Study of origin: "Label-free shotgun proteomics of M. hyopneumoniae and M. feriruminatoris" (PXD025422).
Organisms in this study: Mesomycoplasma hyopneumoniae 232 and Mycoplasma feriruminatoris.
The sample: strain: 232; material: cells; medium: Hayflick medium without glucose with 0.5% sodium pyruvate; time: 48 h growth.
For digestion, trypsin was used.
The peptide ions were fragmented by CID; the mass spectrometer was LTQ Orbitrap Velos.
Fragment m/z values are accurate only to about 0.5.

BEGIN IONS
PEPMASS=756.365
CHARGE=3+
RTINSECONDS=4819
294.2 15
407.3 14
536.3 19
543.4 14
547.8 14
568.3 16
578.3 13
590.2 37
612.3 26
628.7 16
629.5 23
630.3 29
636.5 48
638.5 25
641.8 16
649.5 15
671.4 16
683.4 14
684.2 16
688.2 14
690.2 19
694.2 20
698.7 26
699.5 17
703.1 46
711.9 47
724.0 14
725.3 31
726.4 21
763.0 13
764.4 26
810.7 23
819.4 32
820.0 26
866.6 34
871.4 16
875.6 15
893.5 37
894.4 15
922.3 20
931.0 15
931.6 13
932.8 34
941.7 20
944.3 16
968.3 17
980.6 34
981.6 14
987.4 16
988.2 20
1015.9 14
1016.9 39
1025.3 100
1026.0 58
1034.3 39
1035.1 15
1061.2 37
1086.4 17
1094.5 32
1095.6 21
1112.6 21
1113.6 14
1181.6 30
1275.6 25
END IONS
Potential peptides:
1. SINADEIQNTSNSEDLEIFK	probable, 90%
Intensity explained: 41%
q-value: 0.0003
Source protein: ABC transporter ATP binding protein (mhp611, Q5ZZU6)
Position in protein: 902-921
Species: Mesomycoplasma hyopneumoniae
Order not fixed by the main ion series: S1-I2, N3-A4, D5-E6
Peak annotations: 294.2 -> y2, 407.3 -> y3, 536.3 -> y4, 547.8 -> y9^2+, 578.3 -> b11-H2O^2+, 612.3 -> b6-H2O, 630.3 -> b6, 641.8 -> y11^2+, 649.5 -> y5, 725.3 -> b7-H2O, 763.0 -> y13^2+, 764.4 -> y6, 819.4 -> y14^2+, 866.6 -> b16^2+, 871.4 -> b8, 893.5 -> y7, 894.4 -> y7 isotope, 931.0 -> b17^2+, 941.7 -> y16^2+, 980.6 -> y8, 981.6 -> y8 isotope, 987.4 -> b18^2+, 1034.3 -> y18^2+, 1061.2 -> b19^2+, 1086.4 -> b10, 1094.5 -> y9, 1095.6 -> y9 isotope, 1181.6 -> y10